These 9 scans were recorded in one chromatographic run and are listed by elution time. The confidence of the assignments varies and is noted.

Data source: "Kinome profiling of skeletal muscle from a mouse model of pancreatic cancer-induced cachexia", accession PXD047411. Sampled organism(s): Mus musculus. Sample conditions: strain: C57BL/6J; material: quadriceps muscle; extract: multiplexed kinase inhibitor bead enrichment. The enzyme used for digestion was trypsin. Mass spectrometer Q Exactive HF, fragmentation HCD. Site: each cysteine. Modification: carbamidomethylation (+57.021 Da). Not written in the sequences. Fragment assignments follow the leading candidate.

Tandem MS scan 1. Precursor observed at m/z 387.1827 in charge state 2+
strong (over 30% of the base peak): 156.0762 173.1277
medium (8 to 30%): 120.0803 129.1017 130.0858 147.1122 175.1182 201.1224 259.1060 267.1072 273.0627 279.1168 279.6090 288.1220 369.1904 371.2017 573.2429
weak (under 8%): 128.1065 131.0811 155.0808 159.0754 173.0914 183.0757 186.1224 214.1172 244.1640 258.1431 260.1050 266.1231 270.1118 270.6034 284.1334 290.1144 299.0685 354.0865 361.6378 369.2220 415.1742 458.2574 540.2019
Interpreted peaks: 131.08 internal-SA-CO; 156.08 y1; 159.08 internal-SA; 173.13 a2; 201.12 b2; 258.14 internal-VSA; 260.11 internal-MQ; 266.12 y2-H2O; 267.11 y2-NH3; 284.13 y2; 290.11 internal-SAM; 415.17 y3; 573.24 y5
Peptide matches:
1) TVSAMQH (fairly high)
Mass error: -3.8 ppm
From protein: Pyridoxal kinase (Pdxk, Q8K183)
Specificity: one end was not made by the enzyme

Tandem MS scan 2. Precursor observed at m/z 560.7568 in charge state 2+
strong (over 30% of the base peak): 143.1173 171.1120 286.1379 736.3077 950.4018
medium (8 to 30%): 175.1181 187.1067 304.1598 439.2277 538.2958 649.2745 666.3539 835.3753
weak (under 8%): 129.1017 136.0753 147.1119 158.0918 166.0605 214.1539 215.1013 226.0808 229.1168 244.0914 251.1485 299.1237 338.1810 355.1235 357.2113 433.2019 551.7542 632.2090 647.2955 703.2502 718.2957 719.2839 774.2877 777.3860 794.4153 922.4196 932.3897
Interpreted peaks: 143.12 a2; 158.09 y1-NH3; 171.11 b2; 175.12 y1; 187.11 internal-VS; 215.10 internal-DV; 229.12 internal-LD; 286.14 b3; 304.16 y2; 433.20 y3; 551.75 parent-H2O++; 649.27 y5; 718.30 y6-H2O; 719.28 y6-NH3; 736.31 y6; 835.38 y7; 932.39 y8-H2O; 950.40 y8
Peptide matches:
1) GLDVSSEEER (high)
Mass error: -4.8 ppm
From protein: Ribosyldihydronicotinamide dehydrogenase [quinone] (Nqo2, Q9JI75)
Specificity: one end was not made by the enzyme

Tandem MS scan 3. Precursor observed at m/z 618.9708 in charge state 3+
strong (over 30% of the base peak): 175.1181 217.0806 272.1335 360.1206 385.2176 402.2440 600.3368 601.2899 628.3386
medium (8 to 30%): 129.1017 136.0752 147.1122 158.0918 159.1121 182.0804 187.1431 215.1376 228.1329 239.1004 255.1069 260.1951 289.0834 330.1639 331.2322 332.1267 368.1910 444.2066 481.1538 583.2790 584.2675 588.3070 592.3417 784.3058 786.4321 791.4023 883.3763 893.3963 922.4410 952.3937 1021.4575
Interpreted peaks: 129.10 y1-H2O; 147.11 y1; 600.34 y5; 784.31 b7; 786.43 y7; 883.38 b8; 952.39 b9-H2O
Peptide matches:
1) ASHTEEEVSVSVPEVQK (fairly high)
Mass error: -5.4 ppm
From protein: Titin (Ttn, A2ASS6)
Specificity: one end was not made by the enzyme

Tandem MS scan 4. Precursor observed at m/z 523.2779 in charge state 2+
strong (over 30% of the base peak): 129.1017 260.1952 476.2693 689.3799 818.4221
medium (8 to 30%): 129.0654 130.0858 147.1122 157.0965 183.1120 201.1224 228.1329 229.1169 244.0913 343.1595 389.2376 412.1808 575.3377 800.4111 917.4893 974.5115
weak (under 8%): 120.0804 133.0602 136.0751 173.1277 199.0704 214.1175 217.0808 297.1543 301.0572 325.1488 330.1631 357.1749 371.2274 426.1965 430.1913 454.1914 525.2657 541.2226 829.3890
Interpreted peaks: 129.07 b2; 129.10 y1-H2O; 130.09 y1-NH3; 147.11 y1; 157.10 internal-GV; 199.07 internal-SE-H2O; 201.12 internal-VE-CO; 214.12 internal-NV; 217.08 internal-SE; 228.13 b3; 229.12 internal-VE; 244.09 internal-EN; 260.20 y2; 325.15 internal-VEN-H2O; 330.16 internal-SEL; 343.16 internal-VEN; 357.17 b4; 371.23 y3-H2O; 389.24 y3; 430.19 internal-ENVS; 454.19 b5-NH3; 476.27 y4; 575.34 y5; 689.38 y6; 800.41 y7-H2O; 818.42 y7; 917.49 y8; 974.51 y9
Peptide matches:
1) AGVENVSELK (high)
Mass error: -3.7 ppm
From protein: Glycogen phosphorylase, muscle form (Pygm, Q9WUB3)
Specificity: one end was not made by the enzyme

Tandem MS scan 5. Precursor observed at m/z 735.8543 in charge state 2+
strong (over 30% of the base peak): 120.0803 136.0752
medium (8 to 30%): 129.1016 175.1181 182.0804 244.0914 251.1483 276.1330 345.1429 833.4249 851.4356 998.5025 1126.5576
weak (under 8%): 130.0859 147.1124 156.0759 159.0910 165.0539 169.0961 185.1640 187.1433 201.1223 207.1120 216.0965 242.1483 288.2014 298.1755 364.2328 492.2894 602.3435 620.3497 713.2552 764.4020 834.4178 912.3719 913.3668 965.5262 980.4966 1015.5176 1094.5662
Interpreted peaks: 120.08 imm F; 136.08 imm Y; 182.08 y1; 216.10 internal-QS; 242.15 internal-LQ; 251.15 b2; 276.13 internal-FQ; 345.14 y2; 364.23 b3; 492.29 b4; 602.34 b5-H2O; 620.35 b5; 764.40 b7; 833.42 b8-H2O; 851.44 b8; 980.50 b9-H2O; 998.50 b9; 1126.56 b10
Peptide matches:
1) LHLQQSGSFQYY (high)
Mass error: +0.1 ppm
From protein: Glycogen debranching enzyme (Agl, F8VPN4)
Specificity: one end was not made by the enzyme

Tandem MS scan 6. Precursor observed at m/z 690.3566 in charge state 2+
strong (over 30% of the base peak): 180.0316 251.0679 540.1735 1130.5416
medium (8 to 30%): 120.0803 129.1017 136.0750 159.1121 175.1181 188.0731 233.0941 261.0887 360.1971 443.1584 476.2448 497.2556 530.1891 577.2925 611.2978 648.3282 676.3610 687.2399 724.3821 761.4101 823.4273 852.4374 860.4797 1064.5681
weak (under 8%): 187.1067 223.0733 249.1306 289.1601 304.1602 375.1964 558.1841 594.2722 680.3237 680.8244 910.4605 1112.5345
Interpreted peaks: 120.08 imm F; 159.11 a2; 175.12 y1; 187.11 b2; 648.33 y6; 761.41 y7; 860.48 y8; 1064.57 y10
Peptide matches:
1) SVEGFVLPSSTTR (high)
Mass error: -7.7 ppm
From protein: Phosphorylase b kinase regulatory subunit alpha, skeletal muscle isoform (Phka1, P18826)
Specificity: one end was not made by the enzyme

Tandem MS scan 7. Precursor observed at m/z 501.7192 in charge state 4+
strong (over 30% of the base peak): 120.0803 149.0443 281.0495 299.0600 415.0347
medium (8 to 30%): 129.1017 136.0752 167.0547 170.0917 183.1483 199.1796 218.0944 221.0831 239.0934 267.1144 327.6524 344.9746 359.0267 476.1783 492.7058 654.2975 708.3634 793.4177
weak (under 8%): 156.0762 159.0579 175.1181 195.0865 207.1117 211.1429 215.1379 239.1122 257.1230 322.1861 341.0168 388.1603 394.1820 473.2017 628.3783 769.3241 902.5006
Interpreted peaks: 120.08 imm F; 136.08 imm Y; 156.08 y1; 218.09 a2; 239.11 y2-H2O; 257.12 y2; 327.65 y5++; 394.18 y3; 654.30 y5; 769.32 y6
Peptide matches:
1) NMLGHYVGSFEDPYHTH (fairly high)
Mass error: -7.7 ppm
From protein: Nebulin (Neb, A0A571BF58)
Specificity: one end was not made by the enzyme

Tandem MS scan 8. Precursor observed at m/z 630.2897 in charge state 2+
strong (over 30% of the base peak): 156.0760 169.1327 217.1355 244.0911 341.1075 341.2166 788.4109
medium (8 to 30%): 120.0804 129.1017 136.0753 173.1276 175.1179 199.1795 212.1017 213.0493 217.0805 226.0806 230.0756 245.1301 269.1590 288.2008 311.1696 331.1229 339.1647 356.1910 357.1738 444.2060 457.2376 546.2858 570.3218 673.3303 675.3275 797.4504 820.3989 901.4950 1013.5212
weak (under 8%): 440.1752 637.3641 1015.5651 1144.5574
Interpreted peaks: 120.08 imm F; 129.10 y1-H2O; 213.05 b2; 341.11 b3; 341.22 y3; 440.18 b4; 673.33 y6; 820.40 y7
Peptide matches:
1) DD[Dehydrated]QVFSMNPPK (low)
2) D[Dehydrated]DQVFSMNPPK (low)
From protein: Myosin-4 (Myh4, Q5SX39)

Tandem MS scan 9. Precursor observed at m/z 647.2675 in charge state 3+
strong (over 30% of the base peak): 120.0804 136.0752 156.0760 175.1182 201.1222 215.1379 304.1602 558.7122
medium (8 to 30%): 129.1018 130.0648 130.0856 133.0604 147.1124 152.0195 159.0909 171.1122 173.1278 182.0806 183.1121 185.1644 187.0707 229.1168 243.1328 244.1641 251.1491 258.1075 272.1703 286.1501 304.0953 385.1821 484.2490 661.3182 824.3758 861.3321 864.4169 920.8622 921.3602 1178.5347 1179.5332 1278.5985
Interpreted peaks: 136.08 imm Y; 173.13 a2; 175.12 y1; 183.11 b2-H2O; 201.12 b2; 286.15 y2-H2O; 304.16 y2; 661.32 y5; 824.38 y6; 861.33 y13-H2O++; 920.86 y14++; 921.36 y14++ M+1
Peptide matches:
1) VTEMLEYPDYELDER, carrying a potassium ion in place of a proton (+37.956 Da) at an undetermined site (low)